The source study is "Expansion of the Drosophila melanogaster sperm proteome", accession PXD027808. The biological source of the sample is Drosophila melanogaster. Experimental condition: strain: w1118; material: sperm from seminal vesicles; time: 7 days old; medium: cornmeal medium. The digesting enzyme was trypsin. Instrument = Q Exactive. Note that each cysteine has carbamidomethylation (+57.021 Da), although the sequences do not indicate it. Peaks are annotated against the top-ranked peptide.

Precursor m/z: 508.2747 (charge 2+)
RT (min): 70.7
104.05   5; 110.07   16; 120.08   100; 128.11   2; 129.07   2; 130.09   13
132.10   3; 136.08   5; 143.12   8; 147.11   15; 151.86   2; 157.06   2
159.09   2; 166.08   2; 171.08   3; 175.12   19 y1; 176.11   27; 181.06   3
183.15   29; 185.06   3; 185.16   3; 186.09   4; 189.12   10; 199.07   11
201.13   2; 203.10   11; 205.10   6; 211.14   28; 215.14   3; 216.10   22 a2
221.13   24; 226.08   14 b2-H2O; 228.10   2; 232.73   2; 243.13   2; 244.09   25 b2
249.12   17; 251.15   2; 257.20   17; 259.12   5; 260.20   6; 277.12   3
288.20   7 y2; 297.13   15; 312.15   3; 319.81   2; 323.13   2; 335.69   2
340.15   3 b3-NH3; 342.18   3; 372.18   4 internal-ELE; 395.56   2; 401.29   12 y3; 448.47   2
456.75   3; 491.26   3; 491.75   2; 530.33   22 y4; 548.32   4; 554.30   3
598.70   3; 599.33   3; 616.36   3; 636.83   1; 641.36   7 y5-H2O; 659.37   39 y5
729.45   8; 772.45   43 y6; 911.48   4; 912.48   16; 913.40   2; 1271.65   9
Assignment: NELEELLR - very strong
PTMs: none
Molecular formula: C43H74N12O16
Theoretical neutral mass: 1014.5346 Da
Explained intensity: 30%
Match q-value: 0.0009
Neutral mass: 1014.535 Da
Stretches of unproven order: N1-E2